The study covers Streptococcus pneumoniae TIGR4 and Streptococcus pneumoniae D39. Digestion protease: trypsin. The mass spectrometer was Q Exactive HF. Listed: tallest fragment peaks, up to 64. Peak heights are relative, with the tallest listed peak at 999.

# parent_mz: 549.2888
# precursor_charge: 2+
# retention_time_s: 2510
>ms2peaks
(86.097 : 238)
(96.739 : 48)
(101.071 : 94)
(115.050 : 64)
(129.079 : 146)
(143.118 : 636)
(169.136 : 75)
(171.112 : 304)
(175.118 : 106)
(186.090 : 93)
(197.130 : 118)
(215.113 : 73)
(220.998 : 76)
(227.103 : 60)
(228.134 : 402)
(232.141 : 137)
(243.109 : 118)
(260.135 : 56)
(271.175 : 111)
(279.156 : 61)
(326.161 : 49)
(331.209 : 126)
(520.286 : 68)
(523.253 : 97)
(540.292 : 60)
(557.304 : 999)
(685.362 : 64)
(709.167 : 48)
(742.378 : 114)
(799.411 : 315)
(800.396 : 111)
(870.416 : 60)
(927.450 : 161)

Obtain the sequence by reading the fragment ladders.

The precursor appears at m/z 549.2888 with charge 2+; its neutral mass is 1096.563 Da.

y ions in order from the C-terminus, measured from water plus a proton (19.018):
y1 175.118: +156.100 = R
y2 232.141: +57.023 = G
y3 331.209: +99.068 = V
y5 557.304: +226.095 = a gap, perhaps E + P
y6 685.362: +128.058 = Q
y7 742.378: +57.016 = G
y8 799.411: +57.033 = G
y ion 927.450: +128.039 = a gap, perhaps Q, or A + G
Beyond the last y ion, up to the whole peptide (MH+): 170.12 = a gap, perhaps A + V, or G + L/I

Series: b; read from: N-terminus; start: a proton (1.007):
b2 171.112: +170.105 = a gap, perhaps A + V, or G + L/I
b3 228.134: +57.022 = G

b 228.134 plus y 799.411 differs from the neutral mass plus two protons by 71.03 = A

That gives <gap 170.105>GAGGQ<gap 226.095>VGR; these steps do not settle the rest.

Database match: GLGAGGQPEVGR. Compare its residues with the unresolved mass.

170.105: GL, 170.106 by calculation
226.095: PE, 226.095 by calculation
The peptide's calculated mass is 1096.563 Da.

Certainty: confident
Explained peaks:
ion	m/z
Imm-L/I	86.097
Imm-Q	101.071
int GG	115.050
a2	143.118
b2	171.112
y1	175.118
y2-NH3	215.113
int PE	227.103
b3	228.134
y2	232.141
int GGQ	243.109
y3	331.209
b7-H2O	523.253
precursor-H2O^2	540.292
y5	557.304
y6	685.362
y7	742.378
y8	799.411
y10	927.450